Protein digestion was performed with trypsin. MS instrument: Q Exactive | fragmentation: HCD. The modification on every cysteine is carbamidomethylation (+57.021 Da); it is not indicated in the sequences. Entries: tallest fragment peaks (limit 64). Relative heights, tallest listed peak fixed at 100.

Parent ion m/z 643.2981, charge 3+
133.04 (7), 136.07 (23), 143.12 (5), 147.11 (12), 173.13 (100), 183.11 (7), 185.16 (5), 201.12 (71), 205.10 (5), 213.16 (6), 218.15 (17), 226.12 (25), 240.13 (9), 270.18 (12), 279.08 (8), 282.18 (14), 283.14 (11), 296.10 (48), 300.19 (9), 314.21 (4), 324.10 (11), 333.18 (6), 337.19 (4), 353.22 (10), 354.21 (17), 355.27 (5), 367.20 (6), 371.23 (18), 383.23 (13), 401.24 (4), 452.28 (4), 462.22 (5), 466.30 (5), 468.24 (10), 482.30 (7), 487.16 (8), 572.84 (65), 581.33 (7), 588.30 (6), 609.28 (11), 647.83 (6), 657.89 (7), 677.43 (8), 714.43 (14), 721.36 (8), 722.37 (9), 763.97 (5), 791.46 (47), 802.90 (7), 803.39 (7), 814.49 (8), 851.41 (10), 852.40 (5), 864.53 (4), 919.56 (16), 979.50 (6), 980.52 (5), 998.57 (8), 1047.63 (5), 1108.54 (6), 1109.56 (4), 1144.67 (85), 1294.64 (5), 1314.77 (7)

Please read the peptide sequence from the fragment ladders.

The precursor ion (m/z 643.2981, charge 3+) has a neutral mass of 1926.872 Da.

y ions read from the C-terminal end; the starting point is water plus a proton (19.018):
y1 147.11: +128.09 = K
y2 218.15: +71.04 = A
y3 333.18: +115.03 = D
y4 462.22: +129.04 = E
y5 609.28: +147.06 = F
y6 722.37: +113.09 = L/I
y7 851.41: +129.04 = E
y8 979.50: +128.09 = K
y9 1108.54: +129.04 = E
y11 1294.64: +186.10 = perhaps S + V (order unknown)
Remaining mass between the last y ion and MH+: 633.24 = an unread stretch

Beginning at a proton (1.007), read the b ions from the N-terminus:
b2 324.10: +323.09 = perhaps C(+57.02) + Y (order unknown)
b3 487.16: +163.06 = Y

Between the cleavages of b 487.16 and y 1294.64, by the precursor mass: 147.09 = F

Putting the steps together: <323.09>YF<186.10>EKELFEDAK. This is not a full sequence. Each L may be isoleucine.

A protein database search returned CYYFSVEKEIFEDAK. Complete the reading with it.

323.09 = C(+57.02)Y (calculated 323.094)
186.10 = SV (calculated 186.100)
Its calculated mass is 1926.871 Da, and the precursor gives 1926.872.

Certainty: confident
Ion assignments: {"y2-17": 201.12, "a2": 296.10, "imm. Y": 136.07, "int(KEI)": 371.23, "y2": 218.15, "y1": 147.11, "y5": 609.28, "b2": 324.10, "int(KEI-18)": 353.22, "y7": 851.41, "y6": 722.37, "y12(2+)": 721.36, "b3": 487.16, "y13(2+) M+1": 803.39, "y13(2+)": 802.90, "a1": 133.04, "y8": 979.50, "y3": 333.18, "y11(2+)": 647.83, "y9": 1108.54, "y4": 462.22, "y11": 1294.64}
Probably mixed in: SLVTVLGIPQKPIITGYK/3 at m/z 643.06, with b3 300.19, y3 367.20, b4 401.24, y4 468.24, y5 581.33, y7 791.46, y8 919.56, y10 1144.67, y12 1314.77